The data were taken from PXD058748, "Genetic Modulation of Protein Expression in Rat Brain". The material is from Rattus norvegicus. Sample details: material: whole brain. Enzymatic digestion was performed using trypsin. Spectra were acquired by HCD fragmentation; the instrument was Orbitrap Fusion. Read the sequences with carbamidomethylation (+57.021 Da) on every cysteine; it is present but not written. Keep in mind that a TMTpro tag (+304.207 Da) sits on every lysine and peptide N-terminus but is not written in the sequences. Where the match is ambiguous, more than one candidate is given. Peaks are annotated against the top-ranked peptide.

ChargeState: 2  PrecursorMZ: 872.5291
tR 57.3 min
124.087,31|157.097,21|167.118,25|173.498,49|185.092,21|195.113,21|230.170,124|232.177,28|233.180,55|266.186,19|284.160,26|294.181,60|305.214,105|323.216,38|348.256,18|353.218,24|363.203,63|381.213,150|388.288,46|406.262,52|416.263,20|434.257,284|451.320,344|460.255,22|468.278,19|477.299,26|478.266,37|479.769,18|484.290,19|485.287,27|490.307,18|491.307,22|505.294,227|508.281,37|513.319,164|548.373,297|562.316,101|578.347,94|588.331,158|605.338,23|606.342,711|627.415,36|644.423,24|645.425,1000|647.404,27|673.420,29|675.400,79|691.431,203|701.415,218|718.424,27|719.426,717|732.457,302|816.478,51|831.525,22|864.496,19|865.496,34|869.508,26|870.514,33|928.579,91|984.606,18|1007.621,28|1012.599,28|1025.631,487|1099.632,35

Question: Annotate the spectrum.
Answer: {"451.320": "y_1", "548.373": "y_2", "645.425": "y_3", "732.457": "y_4", "831.525": "y_5", "416.263": "y_5^2", "928.579": "y_6", "1025.631": "y_7", "513.319": "y_7^2", "434.257": "b_1", "505.294": "b_2", "606.342": "b_3", "719.426": "b_4", "816.478": "b_5", "1012.599": "b_7", "1099.632": "b_8", "627.415": "y_3-18", "1007.621": "y_7-18", "588.331": "b_3-18", "701.415": "b_4-18", "406.262": "a_1", "477.299": "a_2", "578.347": "a_3", "691.431": "a_4", "984.606": "a_7", "157.097": "int SP-28", "167.118": "int PP-28", "185.092": "int SP", "195.113": "int PP", "284.160": "int PVS", "294.181": "int PPV", "381.213": "int PPVS", "478.266": "int PPVSP", "305.214": "intact tag"}

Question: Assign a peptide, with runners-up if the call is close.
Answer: EATLPPVSPPK (0.99)

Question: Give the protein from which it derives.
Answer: Eukaryotic translation initiation factor 4 gamma 1 (Eif4g1, D3ZU13), residues 1223 to 1233; the same sequence is also encoded elsewhere (other genes: 2).